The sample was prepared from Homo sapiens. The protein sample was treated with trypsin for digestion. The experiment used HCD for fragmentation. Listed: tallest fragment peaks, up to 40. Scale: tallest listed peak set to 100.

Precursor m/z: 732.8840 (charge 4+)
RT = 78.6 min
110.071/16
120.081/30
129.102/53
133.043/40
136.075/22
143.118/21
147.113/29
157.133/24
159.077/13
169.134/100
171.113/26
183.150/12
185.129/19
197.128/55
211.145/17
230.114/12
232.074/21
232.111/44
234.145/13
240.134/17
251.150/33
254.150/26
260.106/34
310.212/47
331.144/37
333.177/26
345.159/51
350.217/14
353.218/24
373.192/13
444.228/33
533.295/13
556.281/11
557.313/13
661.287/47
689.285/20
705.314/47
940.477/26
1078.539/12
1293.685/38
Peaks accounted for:
y1 +K: 147.113
y3 +GE: 333.177
y5 +TV: 533.295
y8 +PFY: 940.477
y11 +PQK: 1293.685
b2 +IA: 185.129
b3 +C[+57.0215]: 345.159
b4 +V: 444.228
b5 +L: 557.313
y1-H2O: 129.102
a2: 157.133
int(VLP): 310.212
int(AC[+57.0215]V): 331.144
int(C[+57.0215]VL): 373.192
int(PVLMD): 556.281
Imm-H: 110.071
Imm-F: 120.081
Imm-C(cam): 133.043
Imm-Y: 136.075
Top candidate: IAC[+57.0215]VLPVLMDGIQSHPQKPFYTVGEK isolated at M+1 (high)
Mods: carbamidomethylation on C3; Elemental formula: C133H211N33O37S2; Source protein: Complement component C7 (C7, P10643); Position in protein: 629-654; Taxon: Homo sapiens; Precursor neutral mass: 2927.507 Da (M+1 peak)